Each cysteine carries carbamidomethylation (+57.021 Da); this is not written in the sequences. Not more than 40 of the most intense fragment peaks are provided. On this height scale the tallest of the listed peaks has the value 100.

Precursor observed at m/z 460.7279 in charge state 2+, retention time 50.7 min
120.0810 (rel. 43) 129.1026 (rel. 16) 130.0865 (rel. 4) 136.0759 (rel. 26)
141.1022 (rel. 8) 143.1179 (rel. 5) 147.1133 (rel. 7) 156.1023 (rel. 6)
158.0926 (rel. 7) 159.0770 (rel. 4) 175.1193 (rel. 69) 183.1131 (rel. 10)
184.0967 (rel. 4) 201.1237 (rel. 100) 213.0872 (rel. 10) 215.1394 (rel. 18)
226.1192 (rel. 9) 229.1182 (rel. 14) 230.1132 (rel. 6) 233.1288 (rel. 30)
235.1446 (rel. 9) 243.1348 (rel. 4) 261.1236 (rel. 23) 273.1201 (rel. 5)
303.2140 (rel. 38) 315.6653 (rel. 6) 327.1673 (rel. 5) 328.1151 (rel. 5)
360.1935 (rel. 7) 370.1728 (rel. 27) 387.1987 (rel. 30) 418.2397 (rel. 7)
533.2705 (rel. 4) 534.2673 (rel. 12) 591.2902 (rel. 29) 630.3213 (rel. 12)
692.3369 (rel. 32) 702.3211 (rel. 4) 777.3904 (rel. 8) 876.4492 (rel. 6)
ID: DLTGFPDR
Probability: 0.99
Modifications: none; Formula: C40H61N11O14; Intensity explained: 60%; Precursor neutral mass: 919.441 Da
Explained peaks: 120.0810 = immonium F; 158.0926 = y1-NH3; 159.0770 = int TG; 175.1193 = y1; 201.1237 = a2; 213.0872 = int PD; 215.1394 = int LT; 229.1182 = b2; 273.1201 = y2-NH3; 370.1728 = y3-NH3; 387.1987 = y3; 534.2673 = y4; 591.2902 = y5; 692.3369 = y6

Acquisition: Proteolysis: trypsin. Instrument: Q Exactive, HCD.